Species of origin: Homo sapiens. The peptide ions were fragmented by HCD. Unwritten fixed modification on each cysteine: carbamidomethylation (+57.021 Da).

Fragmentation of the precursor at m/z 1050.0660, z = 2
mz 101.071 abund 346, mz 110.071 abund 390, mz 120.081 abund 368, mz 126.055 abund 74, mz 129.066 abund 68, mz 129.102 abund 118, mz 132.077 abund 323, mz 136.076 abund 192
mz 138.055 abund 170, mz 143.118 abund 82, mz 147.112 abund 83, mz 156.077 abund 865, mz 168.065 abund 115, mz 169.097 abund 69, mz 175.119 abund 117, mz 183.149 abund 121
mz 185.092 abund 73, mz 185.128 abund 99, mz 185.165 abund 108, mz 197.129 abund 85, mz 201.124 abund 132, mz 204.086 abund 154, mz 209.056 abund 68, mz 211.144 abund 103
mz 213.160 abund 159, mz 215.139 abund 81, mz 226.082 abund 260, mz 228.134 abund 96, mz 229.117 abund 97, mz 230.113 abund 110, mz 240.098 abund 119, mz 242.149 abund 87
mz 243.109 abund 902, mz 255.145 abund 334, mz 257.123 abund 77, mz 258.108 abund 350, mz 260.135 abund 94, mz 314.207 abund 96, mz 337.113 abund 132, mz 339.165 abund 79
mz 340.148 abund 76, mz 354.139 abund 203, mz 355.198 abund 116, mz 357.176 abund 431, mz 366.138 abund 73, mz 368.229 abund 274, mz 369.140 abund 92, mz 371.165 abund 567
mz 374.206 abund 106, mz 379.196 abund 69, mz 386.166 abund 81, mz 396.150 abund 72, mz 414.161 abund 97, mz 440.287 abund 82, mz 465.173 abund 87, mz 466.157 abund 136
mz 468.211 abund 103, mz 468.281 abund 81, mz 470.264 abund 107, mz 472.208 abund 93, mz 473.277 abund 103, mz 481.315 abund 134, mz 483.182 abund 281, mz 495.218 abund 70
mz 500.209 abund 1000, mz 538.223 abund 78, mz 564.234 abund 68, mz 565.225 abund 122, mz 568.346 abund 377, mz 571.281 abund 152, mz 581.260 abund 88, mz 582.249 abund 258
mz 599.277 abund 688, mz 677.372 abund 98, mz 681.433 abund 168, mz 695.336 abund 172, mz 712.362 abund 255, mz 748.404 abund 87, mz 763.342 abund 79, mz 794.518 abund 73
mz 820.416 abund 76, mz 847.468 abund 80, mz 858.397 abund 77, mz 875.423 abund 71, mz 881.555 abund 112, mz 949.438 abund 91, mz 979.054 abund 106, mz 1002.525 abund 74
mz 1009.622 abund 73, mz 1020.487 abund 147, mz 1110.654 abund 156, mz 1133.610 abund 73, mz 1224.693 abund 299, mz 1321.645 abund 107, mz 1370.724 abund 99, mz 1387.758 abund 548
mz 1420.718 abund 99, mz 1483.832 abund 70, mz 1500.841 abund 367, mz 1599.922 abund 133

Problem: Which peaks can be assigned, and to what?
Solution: 156.077 is y1 +H | 255.145 is y2 +V | 368.229 is y3 +L | 481.315 is y4 +L | 568.346 is y5 +S | 681.433 is y6 +L | 794.518 is y7 +L | 881.555 is y8 +S | 1110.654 is y10 +TQ | 1224.693 is y11 +N | 1387.758 is y12 +Y | 1500.841 is y13 +I | 1599.922 is y14 +V | 243.109 is b2 +NQ | 371.165 is b3 +Q | 500.209 is b4 +E | 599.277 is b5 +V | 712.362 is b6 +I | 875.423 is b7 +Y | 1370.724 is y12-NH3 | 1483.832 is y13-NH3 | 226.082 is b2-NH3 | 354.139 is b3-NH3 | 483.182 is b4-NH3 | 581.260 is b5-H2O | 582.249 is b5-NH3 | 695.336 is b6-NH3 | 858.397 is b7-NH3 | 571.281 is a5 | 185.165 is int. VI-CO | 201.124 is int. SL | 213.160 is int. VI | 229.117 is int. EV | 230.113 is int. TQ | 240.098 is int. QE-H2O | 257.123 is int. QQ | 258.108 is int. QE | 314.207 is int. SLL | 339.165 is int. QEV-H2O | 357.176 is int. QEV | 386.166 is int. QQE | 470.264 is int. QEVI | 101.071 is imm Q | 110.071 is imm H | 136.076 is imm Y

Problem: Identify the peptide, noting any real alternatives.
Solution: NQQEVIYNTQSLLSLLVH (firm, 99%)

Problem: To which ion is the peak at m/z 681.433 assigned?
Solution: It is y6 at m/z 681.433: the last 6 residues (LSLLVH), charge 1+.

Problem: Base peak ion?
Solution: Peak m/z 500.209 -> b4: the first 4 residues (NQQE), charge 1+.